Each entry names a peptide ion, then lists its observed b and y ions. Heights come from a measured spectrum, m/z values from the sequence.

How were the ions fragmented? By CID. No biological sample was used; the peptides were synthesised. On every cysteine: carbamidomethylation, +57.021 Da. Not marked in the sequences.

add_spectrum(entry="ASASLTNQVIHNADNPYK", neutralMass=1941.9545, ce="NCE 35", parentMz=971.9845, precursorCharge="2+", peakList=[(310.176, 3, "y2"), (407.229, 25, "y3"), (521.272, 60, "y4"), (531.277, 3, "b6"), (585.799, 2, "y10^2"), (618.820, 2, "b12^2"), (636.299, 13, "y5"), (645.320, 3, "b7"), (649.828, 4, "y11^2"), (654.339, 5, "b13^2"), (706.849, 5, "y12^2"), (707.336, 23, "y6"), (711.852, 3, "b14^2"), (757.373, 22, "y13^2"), (768.874, 7, "b15^2"), (773.379, 9, "b8"), (813.915, 8, "y14^2"), (817.400, 5, "b16^2"), (821.379, 49, "y7"), (857.431, 22, "y15^2"), (872.447, 10, "b9"), (892.950, 7, "y16^2"), (898.932, 6, "b17^2"), (936.466, 9, "y17^2"), (958.438, 84, "y8"), (985.531, 5, "b10"), (1071.522, 75, "y9"), (1122.590, 31, "b11"), (1170.590, 31, "y10"), (1236.633, 18, "b12"), (1298.649, 12, "y11"), (1307.670, 14, "b13"), (1412.692, 17, "y12"), (1422.697, 100, "b14"), (1513.739, 18, "y13"), (1536.740, 43, "b15"), (1626.823, 2, "y14"), (1796.856, 3, "b17")])

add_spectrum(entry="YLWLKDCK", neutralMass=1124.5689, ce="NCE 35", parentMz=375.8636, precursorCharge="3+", peakList=[(275.636, 2, "y4^2"), (277.155, 12, "b2"), (307.143, 20, "y2"), (332.178, 7, "y5^2"), (410.224, 14, "b6^2"), (422.170, 3, "y3"), (425.218, 100, "y6^2"), (463.234, 2, "b3"), (481.760, 62, "y7^2"), (550.265, 3, "y4"), (663.349, 2, "y5")])

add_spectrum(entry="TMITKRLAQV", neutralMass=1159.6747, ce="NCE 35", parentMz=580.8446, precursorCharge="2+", peakList=[(233.095, 39, "b2"), (246.145, 6, "y2"), (317.182, 4, "y3"), (346.180, 10, "b3"), (357.735, 3, "y6^2"), (366.215, 24, "b6^2"), (408.259, 13, "y7^2"), (422.757, 2, "b7^2"), (430.266, 5, "y4"), (447.227, 10, "b4"), (458.276, 6, "b8^2"), (464.801, 100, "y8^2"), (522.305, 38, "b9^2"), (530.321, 22, "y9^2"), (586.367, 14, "y5"), (714.462, 28, "y6"), (731.423, 12, "b6"), (815.510, 75, "y7"), (844.507, 13, "b7"), (915.544, 34, "b8"), (928.594, 45, "y8")])

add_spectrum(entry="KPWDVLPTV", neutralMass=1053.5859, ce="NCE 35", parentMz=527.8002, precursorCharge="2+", peakList=[(219.134, 5, "y2"), (226.155, 3, "b2"), (316.187, 65, "y3"), (370.211, 1, "b6^2"), (412.234, 3, "b3"), (418.737, 8, "b7^2"), (429.271, 11, "y4"), (469.261, 28, "b8^2"), (626.330, 12, "b5"), (739.414, 100, "b6"), (829.445, 5, "y7"), (836.466, 1, "b7"), (937.514, 9, "b8")])

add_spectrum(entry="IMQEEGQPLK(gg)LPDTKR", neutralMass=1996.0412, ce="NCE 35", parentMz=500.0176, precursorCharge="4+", peakList=[(202.634, 8, "y3^2"), (245.132, 6, "b2"), (303.214, 1, "y2"), (308.674, 2, "y5^2"), (365.216, 1, "y6^2"), (373.190, 5, "b3"), (394.572, 62, "y9^3"), (404.262, 2, "y3"), (437.258, 1, "y10^3"), (456.265, 4, "y11^3"), (486.285, 10, "y7^2"), (519.289, 1, "y4"), (542.827, 7, "y8^2"), (584.979, 44, "y14^3"), (591.354, 100, "y9^2"), (616.341, 2, "y5"), (628.660, 18, "y15^3"), (631.276, 9, "b5"), (634.819, 2, "b10^2"), (655.383, 1, "y10^2"), (683.894, 3, "y11^2"), (688.297, 4, "b6"), (691.361, 1, "b11^2"), (748.415, 2, "y12^2"), (797.401, 4, "b13^2"), (812.936, 2, "y13^2"), (816.356, 8, "b7")])

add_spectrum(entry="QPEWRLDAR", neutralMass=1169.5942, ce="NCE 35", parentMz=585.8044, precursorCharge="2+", peakList=[(175.119, 3, "y1"), (246.156, 85, "y2"), (408.727, 8, "y6^2"), (473.249, 7, "y7^2"), (474.267, 1, "y4"), (498.749, 2, "b8^2"), (521.775, 2, "y8^2"), (541.241, 1, "b4"), (816.448, 3, "y6"), (925.453, 100, "b7"), (996.490, 3, "b8")])